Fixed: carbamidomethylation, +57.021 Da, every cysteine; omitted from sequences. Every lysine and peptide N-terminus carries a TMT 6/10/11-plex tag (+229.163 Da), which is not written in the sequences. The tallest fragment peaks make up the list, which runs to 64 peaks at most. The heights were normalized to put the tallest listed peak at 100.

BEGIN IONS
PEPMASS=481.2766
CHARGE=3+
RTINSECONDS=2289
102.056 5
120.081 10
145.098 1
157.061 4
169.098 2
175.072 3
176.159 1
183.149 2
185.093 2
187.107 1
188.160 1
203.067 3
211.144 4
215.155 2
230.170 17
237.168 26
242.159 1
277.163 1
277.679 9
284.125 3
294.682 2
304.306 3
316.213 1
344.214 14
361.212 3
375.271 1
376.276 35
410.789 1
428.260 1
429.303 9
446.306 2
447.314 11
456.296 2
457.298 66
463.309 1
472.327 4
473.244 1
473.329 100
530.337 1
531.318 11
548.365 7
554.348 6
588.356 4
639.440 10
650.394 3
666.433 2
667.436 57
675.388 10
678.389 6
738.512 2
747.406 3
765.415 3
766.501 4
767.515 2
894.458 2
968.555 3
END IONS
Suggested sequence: MIGFSETAK
Estimated confidence: high, 99%
Molecular formula: C59[13C]8H110N12[15N]2O18S
Mass error: +1.9 ppm
Intensity explained: 26%
Backbone bonds with an ion: 7 of 8
Ions assigned: 376.276 (y1 +K), 447.314 (y2 +A), 548.365 (y3 +T), 361.212 (b1 +M), 531.318 (b3 +IG), 678.389 (b4 +F), 765.415 (b5 +S), 894.458 (b6 +E), 429.303 (y2-H2O), 747.406 (b5-H2O), 446.306 (a2), 650.394 (a4), 102.056 (imm(E)), 120.081 (imm(F)), 230.170 (intact tag)

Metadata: The sample under study is from Rattus norvegicus. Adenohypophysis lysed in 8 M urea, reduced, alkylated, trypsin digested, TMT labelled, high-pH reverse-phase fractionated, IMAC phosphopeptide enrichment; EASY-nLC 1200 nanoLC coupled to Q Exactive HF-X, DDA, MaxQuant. Sample details: material: adenohypophysis; multiplexed conditions: negative control and GnRH (gonadorelin) treated. The protease used was trypsin. The fragments were produced by HCD.